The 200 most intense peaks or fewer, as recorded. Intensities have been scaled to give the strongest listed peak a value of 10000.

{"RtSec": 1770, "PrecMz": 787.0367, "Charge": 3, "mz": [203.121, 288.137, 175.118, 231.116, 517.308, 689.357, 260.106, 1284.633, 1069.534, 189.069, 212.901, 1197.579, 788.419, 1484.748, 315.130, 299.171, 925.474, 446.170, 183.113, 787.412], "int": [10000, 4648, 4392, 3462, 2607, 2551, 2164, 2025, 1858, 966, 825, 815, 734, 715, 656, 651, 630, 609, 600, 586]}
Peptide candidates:
1) VMGAADDAGSSLSGAGSHVGDVKDR, 90%
Modified residues: none | Molecular formula: C94H155N31O38S | Monoisotopic mass: 2358.0870 Da | Error: +0.5 ppm | Explained intensity: 90% | Bonds covered: 10 of 24 | Observed mass: 2358.088 Da
Peaks accounted for: 175.118: y1, 189.069: int(MG), 203.121: a2, 231.116: b2, 260.106: int(MGA), 288.137: b3, 315.130: int(GAAD), 517.308: y4, 689.357: y6, 925.474: y8, 1069.534: y10, 1197.579: y12, 1284.633: y13, 1484.748: y15

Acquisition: This sample is of Microbacterium sp. origin. Conditions of this sample: strain: HG3. Digestion of the proteins employed trypsin. Instrument used: Q Exactive HF.